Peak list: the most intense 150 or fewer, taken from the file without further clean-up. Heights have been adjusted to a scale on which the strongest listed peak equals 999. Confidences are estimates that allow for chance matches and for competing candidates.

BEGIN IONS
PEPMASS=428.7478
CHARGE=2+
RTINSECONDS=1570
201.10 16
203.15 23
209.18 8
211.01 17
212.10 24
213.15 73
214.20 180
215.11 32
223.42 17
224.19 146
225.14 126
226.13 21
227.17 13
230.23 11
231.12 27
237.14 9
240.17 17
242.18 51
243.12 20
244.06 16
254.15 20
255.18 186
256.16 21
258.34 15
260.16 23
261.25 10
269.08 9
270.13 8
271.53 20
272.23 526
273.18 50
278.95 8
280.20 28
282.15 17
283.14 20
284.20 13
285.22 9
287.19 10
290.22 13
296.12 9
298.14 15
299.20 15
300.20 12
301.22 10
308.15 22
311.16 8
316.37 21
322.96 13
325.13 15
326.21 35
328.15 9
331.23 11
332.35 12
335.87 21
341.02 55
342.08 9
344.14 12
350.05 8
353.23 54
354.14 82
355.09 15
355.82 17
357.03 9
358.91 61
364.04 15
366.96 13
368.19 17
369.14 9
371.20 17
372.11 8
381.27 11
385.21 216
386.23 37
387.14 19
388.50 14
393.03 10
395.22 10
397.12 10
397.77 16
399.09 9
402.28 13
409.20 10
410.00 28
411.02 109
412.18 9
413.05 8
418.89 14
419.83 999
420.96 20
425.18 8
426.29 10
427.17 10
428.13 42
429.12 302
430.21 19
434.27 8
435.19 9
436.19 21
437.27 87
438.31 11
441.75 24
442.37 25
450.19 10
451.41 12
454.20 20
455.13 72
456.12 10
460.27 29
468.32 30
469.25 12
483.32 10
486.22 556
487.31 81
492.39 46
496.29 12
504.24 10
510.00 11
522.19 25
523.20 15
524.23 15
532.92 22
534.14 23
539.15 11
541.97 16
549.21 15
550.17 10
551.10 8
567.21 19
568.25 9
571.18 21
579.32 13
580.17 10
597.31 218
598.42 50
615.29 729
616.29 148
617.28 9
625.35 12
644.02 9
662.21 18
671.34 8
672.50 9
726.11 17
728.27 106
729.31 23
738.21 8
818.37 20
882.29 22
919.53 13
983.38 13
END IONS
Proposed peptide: QLETLPR - almost certain, 99%
PTMs: none
Formula: C37H65N11O12
Theoretical neutral mass: 855.4814 Da
From protein: Histidinol dehydrogenase (hisD, O34651)
Position in protein: 282-288
Taxon: Bacillus subtilis
Order not shown by the fragments: P6-R7
Peaks accounted for: 214.20 = a2, 224.19 = b2-18, 242.18 = b2, 255.18 = y2-17, 272.23 = y2, 308.15 = y5(2+), 353.23 = b3-18, 354.14 = b3-17, 355.09 = b3-17 13C, 385.21 = y3, 386.23 = y3 13C, 419.83 = precursor-18(2+), 455.13 = b4-17, 456.12 = b4-17 13C, 468.32 = y4-18, 469.25 = y4-18 13C, 486.22 = y4, 487.31 = y4 13C, 597.31 = y5-18, 615.29 = y5, 616.29 = y5 13C, 728.27 = y6, 729.31 = y6 13C

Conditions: Sample origin: Bacillus subtilis subsp. subtilis NCIB 3610 = ATCC 6051 = DSM 10. Experimental condition: strain: NCIB 3610; material: pellicle biofilm cells; time: 32 h. The protein sample was treated with trypsin for digestion. Note that fragmentation was by HCD. Fragments were measured at unit resolution, so match them within 0.5 m/z.